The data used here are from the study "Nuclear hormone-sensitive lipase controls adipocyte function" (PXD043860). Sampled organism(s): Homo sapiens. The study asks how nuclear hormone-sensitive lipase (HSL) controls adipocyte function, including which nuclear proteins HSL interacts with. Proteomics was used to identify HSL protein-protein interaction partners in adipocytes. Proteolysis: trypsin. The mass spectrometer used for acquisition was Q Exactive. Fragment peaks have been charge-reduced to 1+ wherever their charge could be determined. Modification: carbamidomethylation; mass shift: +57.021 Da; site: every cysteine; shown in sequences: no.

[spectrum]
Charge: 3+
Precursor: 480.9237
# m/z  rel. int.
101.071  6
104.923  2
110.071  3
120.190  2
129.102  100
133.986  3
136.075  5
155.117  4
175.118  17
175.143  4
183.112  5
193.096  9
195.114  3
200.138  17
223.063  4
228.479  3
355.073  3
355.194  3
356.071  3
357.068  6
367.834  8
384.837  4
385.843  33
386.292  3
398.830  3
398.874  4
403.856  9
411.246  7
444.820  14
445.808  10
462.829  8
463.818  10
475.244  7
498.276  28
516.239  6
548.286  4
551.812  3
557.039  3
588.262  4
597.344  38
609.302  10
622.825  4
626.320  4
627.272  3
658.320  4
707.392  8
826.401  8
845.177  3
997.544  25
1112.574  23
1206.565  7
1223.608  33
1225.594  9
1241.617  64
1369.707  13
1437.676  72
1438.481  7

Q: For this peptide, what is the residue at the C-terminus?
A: Residue: arginine (R).

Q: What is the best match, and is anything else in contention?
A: AKEDGSKQVSVHR
Estimated probability: 99%

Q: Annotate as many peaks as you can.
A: {"1241.617": "y11", "597.344": "y5", "1223.608": "y11-H2O", "498.276": "y4", "997.544": "y9", "1112.574": "y10", "200.138": "b2", "175.118": "y1", "1369.707": "y12", "707.392": "y6-H2O", "826.401": "b8-H2O", "411.246": "y3", "475.244": "p-NH3+++", "101.071": "immonium Q", "183.112": "b2-NH3", "588.262": "b6", "110.071": "immonium H"}

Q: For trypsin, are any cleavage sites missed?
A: The sequence shows 2: after K2 and K7.

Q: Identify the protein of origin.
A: Mitochondrial import inner membrane translocase subunit Tim21 (TIMM21, Q9BVV7), residues 75 to 87.